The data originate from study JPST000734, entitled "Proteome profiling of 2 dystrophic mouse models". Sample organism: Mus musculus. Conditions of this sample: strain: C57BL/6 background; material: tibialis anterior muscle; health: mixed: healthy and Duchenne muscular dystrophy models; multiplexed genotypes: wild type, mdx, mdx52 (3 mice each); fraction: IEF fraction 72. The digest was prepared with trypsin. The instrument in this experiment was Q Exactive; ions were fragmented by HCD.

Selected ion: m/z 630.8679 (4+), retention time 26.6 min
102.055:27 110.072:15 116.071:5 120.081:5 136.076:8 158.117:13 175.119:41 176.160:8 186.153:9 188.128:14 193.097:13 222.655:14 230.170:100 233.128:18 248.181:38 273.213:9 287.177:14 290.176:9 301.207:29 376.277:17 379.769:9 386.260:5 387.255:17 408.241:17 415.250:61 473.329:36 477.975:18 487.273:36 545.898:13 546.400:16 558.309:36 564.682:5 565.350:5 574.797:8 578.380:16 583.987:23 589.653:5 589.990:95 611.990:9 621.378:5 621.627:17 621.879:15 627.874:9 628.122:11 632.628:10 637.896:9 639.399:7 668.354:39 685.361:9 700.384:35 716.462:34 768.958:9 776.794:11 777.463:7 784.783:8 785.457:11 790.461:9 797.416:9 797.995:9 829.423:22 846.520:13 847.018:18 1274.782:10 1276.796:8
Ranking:
1. (tmt)-AADAAAEPYPEDK(tmt)K(tmt)K(tmt) | high
PTMs: a TMT 6/10/11-plex tag on the N-terminus, a TMT 6/10/11-plex tag on K13, a TMT 6/10/11-plex tag on K14 and a TMT 6/10/11-plex tag on K15
Theoretical neutral mass: 2519.4407 Da
Precursor mass error: +0.7 ppm
Explained intensity: 38%
Bond coverage: 9 of 14
Source protein: Calcium uptake protein 1, mitochondrial (Micu1, Q8VCX5)
Stretches of unproven order: A2-D3, P10-D12
Peak annotations: imm. E (102.055), imm. Y (136.076), whole tag (230.170), a1 (273.213), b1 (301.207), y1 (376.277), y6^3 (477.975), b3 (487.273), y3^2 (545.898), y3^2 M+1 (546.400), b4 (558.309), y8^3 (564.682), b6 (700.384), y6^2 (716.462), y7^2 (797.995), b7 (829.423), y8^2 (846.520), y8^2 M+1 (847.018)